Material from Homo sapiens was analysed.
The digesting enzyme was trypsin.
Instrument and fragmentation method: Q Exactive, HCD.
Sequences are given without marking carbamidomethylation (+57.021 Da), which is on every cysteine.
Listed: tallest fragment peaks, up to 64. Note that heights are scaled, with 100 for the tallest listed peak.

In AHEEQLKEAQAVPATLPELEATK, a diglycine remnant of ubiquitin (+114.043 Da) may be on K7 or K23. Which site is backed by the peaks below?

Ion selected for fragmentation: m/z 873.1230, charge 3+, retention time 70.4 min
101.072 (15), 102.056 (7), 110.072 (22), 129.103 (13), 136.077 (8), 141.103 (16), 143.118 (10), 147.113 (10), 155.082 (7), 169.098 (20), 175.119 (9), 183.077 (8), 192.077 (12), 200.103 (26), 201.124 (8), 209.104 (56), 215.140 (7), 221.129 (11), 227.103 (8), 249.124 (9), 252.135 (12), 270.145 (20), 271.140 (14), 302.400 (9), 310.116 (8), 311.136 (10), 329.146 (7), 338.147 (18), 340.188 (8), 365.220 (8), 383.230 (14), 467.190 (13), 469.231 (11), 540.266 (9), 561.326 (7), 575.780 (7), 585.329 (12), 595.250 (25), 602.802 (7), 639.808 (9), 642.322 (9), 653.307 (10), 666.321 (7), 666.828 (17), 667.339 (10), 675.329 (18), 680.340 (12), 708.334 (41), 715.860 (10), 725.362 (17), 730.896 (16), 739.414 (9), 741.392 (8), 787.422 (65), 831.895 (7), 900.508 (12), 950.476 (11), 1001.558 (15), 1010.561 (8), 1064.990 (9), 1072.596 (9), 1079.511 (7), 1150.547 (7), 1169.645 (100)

The modified site is K7, giving AHEEQLK(gg)EAQAVPATLPELEATK. The signal assigned to b11^2 at 675.329, y7 at 787.422 and y11 at 1169.645 is compatible with K7 and not with K23.

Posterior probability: 99%
Fragment assignments:
| m/z | ion |
|---|---|
| 147.113 | y1 |
| 561.326 | y5 |
| 787.422 | y7 |
| 900.508 | y8 |
| 1001.558 | y9 |
| 1072.596 | y10 |
| 1169.645 | y11 |
| 585.329 | y11^2 |
| 209.104 | b2 |
| 338.147 | b3 |
| 467.190 | b4 |
| 595.250 | b5 |
| 708.334 | b6 |
| 950.476 | b7 |
| 1079.511 | b8 |
| 540.266 | b8^2 |
| 1150.547 | b9 |
| 575.780 | b9^2 |
| 639.808 | b10^2 |
| 675.329 | b11^2 |
| 129.103 | y1-H2O |
| 666.321 | b11-H2O^2 |
| 715.860 | b12-H2O^2 |
| 680.340 | a6 |
| 141.103 | PA-CO internal |
| 169.098 | PA internal |
| 200.103 | AQ internal |
| 215.140 | TL internal |
| 227.103 | PE internal |
| 252.135 | PAT-H2O internal |
| 270.145 | PAT internal |
| 271.140 | AQA internal |
| 311.136 | EAQ-H2O internal |
| 329.146 | EAQ internal |
| 340.188 | LPE internal |
| 383.230 | PATL internal |
| 469.231 | PELE internal |
| 101.072 | immonium Q |
| 102.056 | immonium E |
| 110.072 | immonium H |